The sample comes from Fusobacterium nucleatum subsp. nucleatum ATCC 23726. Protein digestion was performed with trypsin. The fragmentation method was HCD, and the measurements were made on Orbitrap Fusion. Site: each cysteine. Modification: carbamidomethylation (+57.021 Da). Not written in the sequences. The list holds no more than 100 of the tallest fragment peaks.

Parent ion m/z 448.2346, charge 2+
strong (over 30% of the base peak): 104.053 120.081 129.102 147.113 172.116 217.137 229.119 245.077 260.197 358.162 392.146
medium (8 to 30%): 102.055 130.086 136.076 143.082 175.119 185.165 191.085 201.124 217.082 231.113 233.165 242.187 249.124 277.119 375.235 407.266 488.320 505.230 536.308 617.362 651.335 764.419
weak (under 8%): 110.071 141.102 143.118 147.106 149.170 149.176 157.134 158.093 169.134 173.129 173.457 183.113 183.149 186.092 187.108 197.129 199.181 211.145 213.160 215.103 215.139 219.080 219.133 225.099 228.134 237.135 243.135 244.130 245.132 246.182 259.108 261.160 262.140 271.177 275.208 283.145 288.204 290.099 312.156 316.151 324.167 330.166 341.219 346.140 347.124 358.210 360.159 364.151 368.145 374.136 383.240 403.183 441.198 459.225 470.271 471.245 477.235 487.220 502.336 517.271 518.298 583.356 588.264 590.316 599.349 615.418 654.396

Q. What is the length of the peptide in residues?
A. Peptide length = 7 residues.

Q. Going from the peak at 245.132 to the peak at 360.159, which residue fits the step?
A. A residue mass of 115.027, that of aspartate (D), matches the observed gap of 115.027.

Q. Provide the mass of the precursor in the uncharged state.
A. Neutral mass = 2 × (m/z − 1.00728) = 894.455 Da.

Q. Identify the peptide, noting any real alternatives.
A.
- MLDEFLK - 0.99

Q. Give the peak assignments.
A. E immonium (102.055), M immonium (104.053), F immonium (120.081), y1-H2O (129.102), y1-NH3 (130.086), y1 (147.113), a2 (217.137), y2-H2O (242.187), b2 (245.132), y2 (260.197), internal LDE (358.162), b3 (360.159), internal DEF-H2O (374.136), internal DEF (392.146), y3 (407.266), internal LDEF (505.230), y4-H2O (518.298), y4 (536.308), y5 (651.335), y6 (764.419)

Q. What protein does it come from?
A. ATPase (HMPREF0397_0454, D5RB69), residues 1 to 7.